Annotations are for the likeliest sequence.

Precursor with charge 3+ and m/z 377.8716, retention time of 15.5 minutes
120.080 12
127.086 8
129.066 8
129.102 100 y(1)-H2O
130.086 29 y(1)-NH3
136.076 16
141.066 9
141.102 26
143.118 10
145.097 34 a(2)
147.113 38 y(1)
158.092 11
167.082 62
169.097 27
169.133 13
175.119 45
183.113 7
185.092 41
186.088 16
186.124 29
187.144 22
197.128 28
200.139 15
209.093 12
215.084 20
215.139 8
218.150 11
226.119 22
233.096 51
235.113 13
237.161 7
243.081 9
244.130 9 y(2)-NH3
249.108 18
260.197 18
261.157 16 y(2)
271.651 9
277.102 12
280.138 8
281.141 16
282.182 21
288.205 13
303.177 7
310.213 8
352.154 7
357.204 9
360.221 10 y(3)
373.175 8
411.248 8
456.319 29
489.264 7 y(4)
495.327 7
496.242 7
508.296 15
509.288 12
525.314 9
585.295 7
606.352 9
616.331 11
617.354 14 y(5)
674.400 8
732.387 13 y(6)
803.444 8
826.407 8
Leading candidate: TANLDKEVNK (99%)
Mods: none
Formula: C47H82N14O18
Explained intensity: 24%
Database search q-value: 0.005
Protein: C-1-tetrahydrofolate synthase, cytoplasmic (Mthfd1, Q922D8)
Observed mass: 1130.593 Da
Residues whose order the peaks leave open: T1-L4

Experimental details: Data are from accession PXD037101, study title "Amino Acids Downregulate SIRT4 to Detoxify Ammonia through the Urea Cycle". The sample originates from Mus musculus. Conditions of this sample: material: liver; extract: carbamyl-lysine peptide immunoenrichment. For digestion, trypsin was used. MS instrument: Orbitrap Fusion Lumos | fragmentation: HCD.